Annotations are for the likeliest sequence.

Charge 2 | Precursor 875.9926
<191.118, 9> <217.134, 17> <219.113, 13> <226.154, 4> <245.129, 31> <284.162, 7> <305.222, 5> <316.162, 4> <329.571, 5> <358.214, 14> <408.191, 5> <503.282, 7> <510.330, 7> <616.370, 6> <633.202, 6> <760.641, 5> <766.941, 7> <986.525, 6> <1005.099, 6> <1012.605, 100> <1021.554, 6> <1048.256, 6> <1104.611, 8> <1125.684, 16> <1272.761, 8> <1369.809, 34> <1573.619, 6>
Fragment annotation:
mz,ion
503.282,y(4)+
616.370,y(5)+
1012.605,y(9)+
1125.684,y(10)+
1272.761,y(11)+
1369.809,y(12)+
766.941,y(13)++
219.113,b(2)+
191.118,a(2)+
217.134,int PF-CO
245.129,int PF
284.162,int PSV
358.214,int PFL
408.191,int FYP
510.330,int PSVLL
Possible identities: {"AFYPFLPSVLLLNEK": "99%"}
Chemical formula: C87H131N17O21
Calculated mass: 1749.9705 Da
Mass error: +0.1 ppm
Bonds covered: 7 of 14
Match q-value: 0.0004
Protein match: Nucleoporin NUP82 (NUP82, P40368)
Termini: one end was not made by the enzyme
Order not shown by the fragments: A1-F2, P7-L10, L12-K15

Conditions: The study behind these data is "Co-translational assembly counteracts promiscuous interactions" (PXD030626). Source organism: Saccharomyces cerevisiae. Strep-Tactin affinity pull-down eluates reduced (TCEP), alkylated (IAA), S-trap tryptic digestion, OASIS desalting; nano-LC C18 (50 cm) 90 min gradient, data-dependent HCD on Orbitrap Fusion Lumos. The sample: material: affinity pull-down eluate. Digestion was done with trypsin. These spectra were measured on Orbitrap Fusion Lumos. Fragment peaks have been charge-reduced to 1+ wherever their charge could be determined.